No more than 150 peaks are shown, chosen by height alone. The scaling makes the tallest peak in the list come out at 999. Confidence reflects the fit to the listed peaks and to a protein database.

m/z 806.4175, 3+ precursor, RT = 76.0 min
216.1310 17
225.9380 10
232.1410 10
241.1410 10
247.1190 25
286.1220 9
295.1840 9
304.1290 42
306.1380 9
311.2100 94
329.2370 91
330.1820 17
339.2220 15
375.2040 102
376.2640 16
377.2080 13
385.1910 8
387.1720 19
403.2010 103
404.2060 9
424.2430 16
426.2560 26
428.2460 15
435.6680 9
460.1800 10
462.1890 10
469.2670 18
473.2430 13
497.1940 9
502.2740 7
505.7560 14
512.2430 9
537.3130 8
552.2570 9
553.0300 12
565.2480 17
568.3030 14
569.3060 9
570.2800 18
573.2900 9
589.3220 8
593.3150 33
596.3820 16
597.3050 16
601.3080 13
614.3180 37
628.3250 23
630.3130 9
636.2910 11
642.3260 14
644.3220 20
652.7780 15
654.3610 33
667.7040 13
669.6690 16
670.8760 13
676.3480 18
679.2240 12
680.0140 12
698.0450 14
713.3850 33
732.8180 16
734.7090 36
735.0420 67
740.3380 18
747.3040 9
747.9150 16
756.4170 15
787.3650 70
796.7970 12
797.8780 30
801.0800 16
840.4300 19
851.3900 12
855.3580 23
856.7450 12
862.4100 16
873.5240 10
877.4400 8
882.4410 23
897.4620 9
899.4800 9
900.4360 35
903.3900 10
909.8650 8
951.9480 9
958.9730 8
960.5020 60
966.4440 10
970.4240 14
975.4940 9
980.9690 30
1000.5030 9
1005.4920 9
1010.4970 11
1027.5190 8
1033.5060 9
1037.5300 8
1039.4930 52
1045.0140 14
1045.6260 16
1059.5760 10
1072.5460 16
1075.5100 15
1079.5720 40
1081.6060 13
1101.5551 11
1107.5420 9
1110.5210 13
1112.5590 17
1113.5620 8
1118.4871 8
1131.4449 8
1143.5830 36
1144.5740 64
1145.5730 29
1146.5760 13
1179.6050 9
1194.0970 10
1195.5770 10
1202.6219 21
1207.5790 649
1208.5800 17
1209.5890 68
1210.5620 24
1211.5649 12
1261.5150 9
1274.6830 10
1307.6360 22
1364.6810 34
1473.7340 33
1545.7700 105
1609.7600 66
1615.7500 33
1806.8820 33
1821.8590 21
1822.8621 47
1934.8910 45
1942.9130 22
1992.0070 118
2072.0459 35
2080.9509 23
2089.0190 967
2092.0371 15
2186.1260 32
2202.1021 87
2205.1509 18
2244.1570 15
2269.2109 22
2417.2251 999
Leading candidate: SKLPGIVAEGRDDLYVSDAFHK (prob. 0.60)
Matched peaks: {"216.1310": "b(2)", "311.2100": "b(3)-H2O", "339.2220": "b(7)-H2O²⁺", "502.2740": "y(4)", "596.3820": "b(6)", "734.7090": "y(20)³⁺", "735.0420": "y(20)³⁺ iso1", "1045.0140": "y(19)²⁺", "1101.5551": "y(20)²⁺", "1821.8590": "y(16)", "2089.0190": "y(19)", "2202.1021": "y(20)", "2417.2251": "precursor"}

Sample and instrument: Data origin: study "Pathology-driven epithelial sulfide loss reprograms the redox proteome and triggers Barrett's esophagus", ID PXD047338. This sample is of Homo sapiens origin. The sample: material: esophageal biopsy. The peptides result from digestion with trypsin. Measurements were performed with timsTOF Pro 2 as the instrument.